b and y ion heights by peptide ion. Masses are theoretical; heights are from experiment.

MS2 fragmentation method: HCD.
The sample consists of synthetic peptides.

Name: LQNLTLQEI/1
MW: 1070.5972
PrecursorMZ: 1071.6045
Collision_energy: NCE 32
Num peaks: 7
132.102 9 y1
242.150 92 b2
356.193 100 b3
389.203 9 y3
469.277 22 b4
570.325 23 b5
683.409 10 b6

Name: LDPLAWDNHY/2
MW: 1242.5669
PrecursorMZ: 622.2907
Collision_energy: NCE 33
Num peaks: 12
182.081 33 y1
229.118 22 b2
319.140 38 y2
326.171 17 b3
433.183 24 y3
508.235 59 y8++
510.292 7 b5
548.210 21 y4
734.289 44 y5
805.326 100 y6
918.410 35 y7
1015.463 29 y8

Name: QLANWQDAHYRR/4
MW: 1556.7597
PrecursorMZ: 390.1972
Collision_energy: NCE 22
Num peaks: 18
175.119 3 y1
234.798 1 y5+++
242.150 3 b2
273.140 2 y6+++
313.187 3 b3
315.827 1 y7+++
316.175 3 y4++
351.693 24 y5++
377.853 9 y8+++
409.207 100 y6++
415.867 3 y9+++
427.230 7 b4
439.546 3 y10+++
473.236 44 y7++
566.276 13 y8++
613.309 2 b5
623.297 4 y9++
658.816 1 y10++

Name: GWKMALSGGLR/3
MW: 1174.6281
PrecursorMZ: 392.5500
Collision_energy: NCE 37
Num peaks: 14
173.116 1 y3++
175.119 51 y1
244.108 14 b2
288.203 8 y2
345.224 21 y3
372.203 2 b3
402.246 79 y4
489.278 100 y5
503.243 12 b4
574.281 17 b5
602.362 7 y6
673.399 10 y7
687.365 1 b6
804.440 7 y8

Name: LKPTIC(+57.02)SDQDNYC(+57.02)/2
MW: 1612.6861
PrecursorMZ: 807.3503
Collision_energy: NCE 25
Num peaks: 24
179.048 100 y1
242.186 64 b2
342.112 71 y2
440.287 7 b4
456.155 11 y3
553.371 15 b5
571.182 5 y4
579.777 3 b10++
636.798 20 b11++
699.240 6 y5
713.401 10 b6
718.330 39 b12++
750.808 3 y12++
800.433 7 b7
814.267 3 y6
901.299 7 y7
915.460 14 b8
1043.519 10 b9
1061.330 15 y8
1158.546 20 b10
1174.414 4 y9
1272.589 42 b11
1372.514 53 y11
1435.652 36 b12

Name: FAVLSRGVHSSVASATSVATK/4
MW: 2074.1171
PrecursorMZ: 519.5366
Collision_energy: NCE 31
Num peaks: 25
147.113 47 y1
219.113 54 b2
248.160 41 y2
303.676 8 y6++
318.181 13 b3
319.198 75 y3
381.209 5 b11+++
418.266 45 y4
484.277 34 b9++
505.298 99 y5
527.793 39 b10++
553.293 20 b17+++
571.309 57 b11++
606.346 100 y6
619.678 5 y19+++
620.844 64 b12++
623.325 36 y13++
656.362 80 b13++
672.859 17 y14++
677.383 45 y7
699.878 43 b14++
735.397 7 b15++
764.415 37 y8
830.488 24 b8
835.452 25 y9

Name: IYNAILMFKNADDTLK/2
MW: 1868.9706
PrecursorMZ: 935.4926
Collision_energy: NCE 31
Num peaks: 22
147.113 28 y1
277.155 12 b2
361.245 11 y3
391.198 46 b3
462.235 83 b4
476.271 22 y4
575.319 27 b5
648.337 6 y11++
662.336 9 y6
704.879 11 y12++
740.397 11 y13++
776.378 24 y7
797.419 41 y14++
819.443 6 b7
878.951 28 y15++
904.473 32 y8
1051.542 48 y9
1182.582 78 y10
1295.666 100 y11
1394.714 8 b12
1408.750 27 y12
1593.830 8 y14

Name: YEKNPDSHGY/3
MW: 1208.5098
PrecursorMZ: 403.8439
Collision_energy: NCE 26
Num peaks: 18
182.081 10 y1
239.103 17 y2
268.129 4 b4++
293.113 15 b2
338.140 100 y6++
374.169 8 b6++
376.162 9 y3
395.162 3 y7++
421.208 6 b3
459.209 74 y8++
463.194 38 y4
486.215 4 b8++
514.725 99 b9++
523.731 100 y9++
535.251 37 b4
578.221 28 y5
675.273 65 y6
789.316 27 y7

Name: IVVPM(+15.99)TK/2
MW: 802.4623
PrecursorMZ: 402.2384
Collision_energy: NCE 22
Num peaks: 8
213.160 59 b2
296.162 6 y5++
312.228 7 b3
345.696 1 y6++
395.196 2 y3
492.249 55 y4
591.317 100 y5
690.385 23 y6

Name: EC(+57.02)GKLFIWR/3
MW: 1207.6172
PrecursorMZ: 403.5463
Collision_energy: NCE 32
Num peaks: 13
175.119 36 y1
237.645 2 y3++
290.081 1 b2
361.198 100 y2
431.769 2 y6++
460.279 3 y7++
474.282 71 y3
540.295 5 y8++
588.281 1 b5
621.351 44 y4
734.435 32 y5
862.530 1 y6
919.551 1 y7

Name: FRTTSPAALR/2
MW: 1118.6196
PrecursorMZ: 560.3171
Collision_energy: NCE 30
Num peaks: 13
175.119 73 y1
304.177 26 b2
381.201 6 b7++
416.719 13 b8++
486.783 5 y9++
527.330 27 y5
593.304 12 b5
614.362 21 y6
715.410 28 y7
761.394 19 b7
816.457 100 y8
832.431 53 b8
945.515 48 b9